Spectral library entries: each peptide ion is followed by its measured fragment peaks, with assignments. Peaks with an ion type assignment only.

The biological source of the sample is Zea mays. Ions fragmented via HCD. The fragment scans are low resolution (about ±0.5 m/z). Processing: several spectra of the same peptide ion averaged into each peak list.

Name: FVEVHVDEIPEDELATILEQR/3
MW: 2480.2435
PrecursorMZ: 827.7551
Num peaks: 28
175.1 194 y1
219.2 114 a2
247.2 52 b2
286.2 106 y2-NH3
303.2 307 y2
432.3 321 y3
545.4 622 y4
546.4 126 y4 iso1
584.3 198 a5
594.4 93 y10 2+ or b5-H2O
658.5 354 y5
659.5 98 y5 iso1
711.4 197 b6
759.5 757 y6
760.5 249 y6 iso1
812.6 141 y7-H2O
830.6 824 y7
831.5 289 y7 iso1
925.7 64 y8-H2O
955.5 520 b8
956.5 189 b8 iso1
1040.6 124 a9
1068.6 999 b9
1069.6 414 b9 iso1
1187.7 143 y10
1294.7 49 b11
1316.8 61 y11
1413.8 132 y12
Conf.: 99%

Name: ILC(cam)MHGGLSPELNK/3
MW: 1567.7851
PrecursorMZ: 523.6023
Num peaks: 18
147.1 421 y1
199.2 759 a2
244.1 384 y2-NH3
261.2 500 y2
300.7 278 y5 2+
374.4 327 y3
429.2 322 y8 2+
486.3 264 y4-NH3 or y13 3+
526.4 492 y10 2+
592.2 421 y11 2+
600.4 491 y5
672.1 999 y12 2+
687.5 261 y6
728.6 821 y13 2+
857.5 308 y8
914.6 611 y9
969.5 258 b9
1051.7 244 y10
Conf.: 99%